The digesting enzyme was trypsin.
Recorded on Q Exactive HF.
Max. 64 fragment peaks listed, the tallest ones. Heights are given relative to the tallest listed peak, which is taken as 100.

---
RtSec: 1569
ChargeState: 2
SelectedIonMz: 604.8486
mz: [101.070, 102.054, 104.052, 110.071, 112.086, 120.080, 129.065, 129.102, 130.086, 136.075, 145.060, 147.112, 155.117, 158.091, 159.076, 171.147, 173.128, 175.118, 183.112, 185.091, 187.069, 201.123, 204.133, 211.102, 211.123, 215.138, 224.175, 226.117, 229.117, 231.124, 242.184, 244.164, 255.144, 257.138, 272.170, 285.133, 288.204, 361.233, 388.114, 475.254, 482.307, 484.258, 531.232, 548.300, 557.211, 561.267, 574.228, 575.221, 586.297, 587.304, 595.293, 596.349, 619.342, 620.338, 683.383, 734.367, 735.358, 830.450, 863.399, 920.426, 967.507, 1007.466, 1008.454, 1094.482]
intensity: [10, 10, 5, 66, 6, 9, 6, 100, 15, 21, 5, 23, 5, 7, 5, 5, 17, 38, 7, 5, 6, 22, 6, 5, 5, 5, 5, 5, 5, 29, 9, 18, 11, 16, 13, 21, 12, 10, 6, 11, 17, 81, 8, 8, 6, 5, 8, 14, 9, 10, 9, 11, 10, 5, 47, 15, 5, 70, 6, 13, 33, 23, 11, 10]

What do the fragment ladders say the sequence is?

The neutral mass calculated from the precursor m/z 604.8486 and charge 2+ is 1207.683 Da.

Reading the y ions from the C-terminus, with water plus a proton (19.018) as the start:
y1 175.118: +156.100 = R
y2 272.170: +97.052 = P
y4 482.307: +210.137 = possibly L/I + P (order not shown)
y5 596.349: +114.042 = N
y6 683.383: +87.034 = S
y7 830.450: +147.067 = F
y8 967.507: +137.057 = H
Last y ion to MH+: 241.18 = possibly K + L/I (order not shown)

Result: {241.18}HFSN{210.137}PR, incomplete where a mass is shown.

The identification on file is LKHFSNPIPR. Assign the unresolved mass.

- LK: calculated 241.179, observed 241.18
- PI: calculated 210.137, observed 210.137
The peptide's calculated mass is 1207.683 Da.

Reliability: 99%
Explained peaks: 175.118 [y1], 272.170 [y2], 482.307 [y4], 596.349 [y5], 683.383 [y6], 830.450 [y7], 967.507 [y8], 484.258 [y8++], 548.300 [y9++], 242.184 [b2], 158.091 [y1-NH3], 255.144 [y2-NH3], 475.254 [y8-H2O++], 224.175 [b2-H2O], 361.233 [b3-H2O], 257.138 [int HF-CO], 285.133 [int HF], 110.071 [imm H], 112.086 [imm R-NH3], 120.080 [imm F]